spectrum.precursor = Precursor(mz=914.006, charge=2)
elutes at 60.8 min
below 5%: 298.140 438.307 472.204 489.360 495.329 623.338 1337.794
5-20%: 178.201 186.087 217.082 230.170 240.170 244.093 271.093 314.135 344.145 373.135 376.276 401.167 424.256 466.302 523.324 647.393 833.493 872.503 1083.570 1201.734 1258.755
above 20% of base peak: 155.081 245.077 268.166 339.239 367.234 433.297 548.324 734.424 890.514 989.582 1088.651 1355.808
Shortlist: {"DEVGAPGIVVGVSVDGK[TMT6plex]": "99%"}
PTMs: a TMT 6/10/11-plex tag on K17
Explained intensity: 87%
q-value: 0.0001
Source protein: Serine beta-lactamase-like protein LACTB, mitochondrial (Lactb, Q9EP89)
Position in protein: 118-134
Protein's organism: Mus musculus
Labelled peaks:
ion	m/z
internal-PG	155.08
a2	217.08
intact tag	230.17
b2	245.08
internal-PGI	268.17
b3	344.15
internal-PGIV	367.23
y1	376.28
b4	401.17
y2	433.30
internal-PGIVV	466.30
b5	472.20
internal-PGIVVG	523.32
y3	548.32
y4	647.39
y5	734.42
y6	833.49
y7-H2O	872.50
y7	890.51
y8	989.58
y9	1088.65
y10	1201.73
y11	1258.76
y12-H2O	1337.79
y12	1355.81

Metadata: Material from Mus musculus was analysed. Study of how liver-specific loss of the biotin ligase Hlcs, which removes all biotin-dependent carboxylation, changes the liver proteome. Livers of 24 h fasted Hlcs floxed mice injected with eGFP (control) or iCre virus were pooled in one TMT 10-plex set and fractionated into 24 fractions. Conditions of this sample: run type: fraction series; material: liver; genotype: Hlcs floxed; time: 24 h fasted; tmt mix: eGFP-injected control and iCre-injected Hlcs liver knockout; fraction: 19. Digest: trypsin. Setup: Orbitrap Fusion Lumos, HCD.